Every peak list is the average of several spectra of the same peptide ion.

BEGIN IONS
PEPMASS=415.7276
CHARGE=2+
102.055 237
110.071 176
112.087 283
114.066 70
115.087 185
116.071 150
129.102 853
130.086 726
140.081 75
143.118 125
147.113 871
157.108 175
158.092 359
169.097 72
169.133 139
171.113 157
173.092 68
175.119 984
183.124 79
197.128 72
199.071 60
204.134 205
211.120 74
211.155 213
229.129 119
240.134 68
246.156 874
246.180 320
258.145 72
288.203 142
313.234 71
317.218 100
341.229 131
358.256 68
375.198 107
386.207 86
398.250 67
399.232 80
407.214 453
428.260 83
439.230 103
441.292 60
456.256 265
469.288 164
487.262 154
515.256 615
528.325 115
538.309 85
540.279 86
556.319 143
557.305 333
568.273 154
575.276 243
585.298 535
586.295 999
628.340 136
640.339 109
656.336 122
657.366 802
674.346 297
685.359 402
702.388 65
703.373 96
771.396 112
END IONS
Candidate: RVAEEAR
Probability: 85%
Runners-up: RAVEEAR [15%]
Modified residues: none
Calculated mass: 829.4406 Da
Intensity explained: 38%
Bonds covered: 5 of 6
Species: Escherichia coli
Order not shown by the fragments: A3-E4
Matched peaks, assuming the first:
ion	m/z
y1	175.12
y2	246.16
b5	585.30
parent-NH3++	407.21
y1-NH3	158.09
a5	557.31
y6	674.35
imm(R-NH3)	112.09
b4	456.26
y5	575.28
imm(E)	102.06
y1-H2O	157.11
b5-NH3	568.27
a6	628.34
b6	656.34
y2-NH3	229.13
y3	375.20
b4-NH3	439.23
a4	428.26

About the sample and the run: Species of origin: Escherichia coli. The fragmentation method was HCD.